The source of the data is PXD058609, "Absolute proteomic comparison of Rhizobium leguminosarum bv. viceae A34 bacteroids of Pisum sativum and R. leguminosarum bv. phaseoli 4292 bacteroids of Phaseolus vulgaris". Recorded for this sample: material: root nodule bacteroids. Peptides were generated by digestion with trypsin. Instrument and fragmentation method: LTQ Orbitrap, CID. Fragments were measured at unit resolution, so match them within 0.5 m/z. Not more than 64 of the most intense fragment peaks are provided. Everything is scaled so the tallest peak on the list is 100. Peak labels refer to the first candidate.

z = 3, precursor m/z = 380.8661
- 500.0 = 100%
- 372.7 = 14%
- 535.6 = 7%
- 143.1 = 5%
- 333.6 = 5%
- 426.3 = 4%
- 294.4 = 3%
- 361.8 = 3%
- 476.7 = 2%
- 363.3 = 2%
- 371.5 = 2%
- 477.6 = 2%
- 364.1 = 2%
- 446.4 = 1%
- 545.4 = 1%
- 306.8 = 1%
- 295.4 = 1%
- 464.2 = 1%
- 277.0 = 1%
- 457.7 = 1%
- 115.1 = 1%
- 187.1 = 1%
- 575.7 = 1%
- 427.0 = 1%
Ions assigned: 361.8 (y6^2+), 426.3 (y7^2+ +E), 500.0 (y8^2+ +F), 333.6 (y8^3+), 535.6 (y9^2+ +A), 143.1 (b2 +AA), 363.3 (y3-H2O)
Interpretation: AAFELNNPHK (0.90)
Theoretical neutral mass: 1139.5724 Da
Share of listed intensity explained: 77%
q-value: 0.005
From protein: DUF1244 domain-containing protein (E0H31_32325, A0A8G2MPH2)
Protein positions: 92-101
Protein's organism: Rhizobium leguminosarum